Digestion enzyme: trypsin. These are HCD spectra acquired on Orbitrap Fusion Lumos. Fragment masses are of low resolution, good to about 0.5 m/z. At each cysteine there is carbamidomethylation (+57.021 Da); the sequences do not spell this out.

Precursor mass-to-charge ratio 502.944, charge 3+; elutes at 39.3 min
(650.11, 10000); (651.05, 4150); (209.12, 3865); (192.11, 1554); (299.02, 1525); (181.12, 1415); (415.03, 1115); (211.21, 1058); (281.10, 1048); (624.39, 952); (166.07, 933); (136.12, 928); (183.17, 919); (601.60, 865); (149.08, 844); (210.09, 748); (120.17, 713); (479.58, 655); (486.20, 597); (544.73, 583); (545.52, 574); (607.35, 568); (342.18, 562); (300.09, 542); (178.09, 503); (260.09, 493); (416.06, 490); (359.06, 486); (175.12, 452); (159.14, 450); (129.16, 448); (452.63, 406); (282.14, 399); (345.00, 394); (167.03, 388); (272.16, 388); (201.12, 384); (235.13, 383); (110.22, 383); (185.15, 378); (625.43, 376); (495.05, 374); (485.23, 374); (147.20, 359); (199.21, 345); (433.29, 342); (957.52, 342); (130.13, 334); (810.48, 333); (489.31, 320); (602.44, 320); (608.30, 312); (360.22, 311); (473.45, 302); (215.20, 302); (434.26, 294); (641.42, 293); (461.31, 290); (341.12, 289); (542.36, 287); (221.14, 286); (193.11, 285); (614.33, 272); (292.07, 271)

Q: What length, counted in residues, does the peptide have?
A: The peptide is 12 residues long.

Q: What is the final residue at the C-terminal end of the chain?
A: It is arginine (R).

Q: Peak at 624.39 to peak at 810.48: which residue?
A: A difference of 186.09 is observed; it matches tryptophan (W), residue mass 186.08.

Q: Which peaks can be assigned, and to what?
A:
175.12: y1
272.16: y2
624.39: y5
810.48: y6
957.52: y7
601.60: y9 2+
650.11: y10 2+
209.12: b2
192.11: b2-NH3
181.12: a2
120.17: imm F
159.14: imm W
625.43: y5 13C

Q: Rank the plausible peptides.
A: AHPLMFWPVRPR
Confidence in the match: 99%